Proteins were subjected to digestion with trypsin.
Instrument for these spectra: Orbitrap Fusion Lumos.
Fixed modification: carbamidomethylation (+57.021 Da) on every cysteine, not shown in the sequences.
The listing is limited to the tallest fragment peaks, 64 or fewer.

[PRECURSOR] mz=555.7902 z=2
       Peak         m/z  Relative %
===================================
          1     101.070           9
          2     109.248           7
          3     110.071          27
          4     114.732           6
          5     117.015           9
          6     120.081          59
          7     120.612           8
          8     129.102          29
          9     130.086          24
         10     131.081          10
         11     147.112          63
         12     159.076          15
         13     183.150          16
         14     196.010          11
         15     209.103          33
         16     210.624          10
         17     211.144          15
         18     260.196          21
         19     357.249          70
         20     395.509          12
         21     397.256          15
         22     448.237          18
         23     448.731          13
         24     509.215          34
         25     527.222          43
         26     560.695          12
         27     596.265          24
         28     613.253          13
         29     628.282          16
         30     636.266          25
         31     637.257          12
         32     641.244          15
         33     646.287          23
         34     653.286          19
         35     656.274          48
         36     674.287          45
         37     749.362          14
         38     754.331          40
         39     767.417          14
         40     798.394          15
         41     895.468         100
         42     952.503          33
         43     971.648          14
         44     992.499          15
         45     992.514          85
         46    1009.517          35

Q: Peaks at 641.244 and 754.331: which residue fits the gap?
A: Gap of 113.087 observed, consistent with residue mass 113.084 for leucine or isoleucine (L/I).

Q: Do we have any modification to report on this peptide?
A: No, nothing to report.

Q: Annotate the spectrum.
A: 147.11 (y1+ +K); 260.20 (y2+ +I); 357.25 (y3+ +P); 767.42 (y6+ +CHL); 895.47 (y7+ +Q); 448.24 (y7++); 952.50 (y8+ +G); 1009.52 (y9+ +G); 159.08 (b2+ +TG); 641.24 (b6+); 754.33 (b7+ +L); 129.10 (y1-H2O+); 130.09 (y1-NH3+); 992.50 (y9-NH3+); 131.08 (a2+); 613.25 (a6+); 183.15 (int LP-CO); 211.14 (int LP); 101.07 (Imm-Q); 110.07 (Imm-H)

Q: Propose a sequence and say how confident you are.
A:
1. TGGQCHLPIK | 99%